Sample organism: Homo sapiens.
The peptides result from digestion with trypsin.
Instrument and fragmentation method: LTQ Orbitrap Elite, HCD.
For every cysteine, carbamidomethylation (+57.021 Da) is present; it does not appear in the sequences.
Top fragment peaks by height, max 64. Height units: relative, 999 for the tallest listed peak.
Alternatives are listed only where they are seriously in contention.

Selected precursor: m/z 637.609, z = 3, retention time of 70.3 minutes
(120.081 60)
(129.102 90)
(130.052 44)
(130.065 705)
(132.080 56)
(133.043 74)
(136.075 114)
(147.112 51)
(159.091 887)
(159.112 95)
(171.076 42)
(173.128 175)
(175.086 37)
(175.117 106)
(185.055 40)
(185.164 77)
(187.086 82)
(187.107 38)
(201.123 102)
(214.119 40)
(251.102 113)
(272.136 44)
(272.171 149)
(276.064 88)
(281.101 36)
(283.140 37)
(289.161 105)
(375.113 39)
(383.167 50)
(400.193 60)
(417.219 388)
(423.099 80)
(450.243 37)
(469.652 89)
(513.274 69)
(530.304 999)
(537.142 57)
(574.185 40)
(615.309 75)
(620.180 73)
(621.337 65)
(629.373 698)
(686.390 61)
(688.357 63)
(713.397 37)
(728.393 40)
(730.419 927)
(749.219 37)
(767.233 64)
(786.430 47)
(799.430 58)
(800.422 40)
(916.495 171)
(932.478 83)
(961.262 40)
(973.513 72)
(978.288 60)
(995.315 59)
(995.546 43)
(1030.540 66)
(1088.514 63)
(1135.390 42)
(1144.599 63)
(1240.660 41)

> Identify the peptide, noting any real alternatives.
CDM[+15.9949]NTENGGWTVIQNR, probability 99%

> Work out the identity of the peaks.
133.043 = a1; 159.091 = imm W; 173.128 = internal-TV-CO; 175.117 = y1; 201.123 = internal-TV; 272.136 = y2-NH3; 276.064 = b2; 289.161 = y2; 400.193 = y3-NH3; 417.219 = y3; 423.099 = b3; 450.243 = y7-NH3^2+; 513.274 = y4-NH3; 530.304 = y4; 537.142 = b4; 620.180 = b5-H2O; 629.373 = y5; 713.397 = y6-NH3; 730.419 = y6; 749.219 = b6-H2O; 767.233 = b6; 916.495 = y7; 973.513 = y8; 978.288 = b9-NH3; 995.315 = b9; 1030.540 = y9

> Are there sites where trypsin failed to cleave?
None present.

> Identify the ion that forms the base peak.
m/z 530.304, ion y4, the last 4 residues (IQNR), charge 1+.